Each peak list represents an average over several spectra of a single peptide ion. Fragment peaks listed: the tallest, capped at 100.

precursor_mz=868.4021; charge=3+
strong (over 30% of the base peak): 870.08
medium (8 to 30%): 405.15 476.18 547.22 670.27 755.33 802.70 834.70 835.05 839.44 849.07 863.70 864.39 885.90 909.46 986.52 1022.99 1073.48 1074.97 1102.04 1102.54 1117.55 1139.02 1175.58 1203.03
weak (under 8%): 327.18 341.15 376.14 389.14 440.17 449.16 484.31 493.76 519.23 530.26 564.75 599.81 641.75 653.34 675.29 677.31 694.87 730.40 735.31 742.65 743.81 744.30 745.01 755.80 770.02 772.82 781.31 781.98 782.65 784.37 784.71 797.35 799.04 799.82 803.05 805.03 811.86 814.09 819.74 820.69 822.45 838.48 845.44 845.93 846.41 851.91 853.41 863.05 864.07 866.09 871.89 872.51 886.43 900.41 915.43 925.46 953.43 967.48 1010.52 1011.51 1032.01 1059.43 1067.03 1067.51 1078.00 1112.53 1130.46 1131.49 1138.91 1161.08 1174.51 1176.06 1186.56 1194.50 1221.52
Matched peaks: y6 730.40 | y10 1117.55 | y18^2 1073.48 | y19^2 1139.02 | y20^2 1203.03 | y21^3 834.70 | b11^2 670.27 | b12^2 743.81 | y15-H2O^2 885.90 | y15-NH3^2 886.43 | y19-NH3^2 1130.46 | y20-NH3^2 1194.50 | b7-H2O 797.35 | b12-NH3^2 735.31 | b12^2 isotope 744.30 | y21^3 isotope 835.05
Candidates: {"TPQMGWNSWNHFGC(+57.02)GINENLIK": "probable, 90%"}
PTMs: carbamidomethylation on C14; Formula: C115H167N33O33S2; Calculated mass: 2602.1845 Da; Bonds covered: 7 of 21

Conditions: Sample origin: Zea mays. Fragmentation used: CID.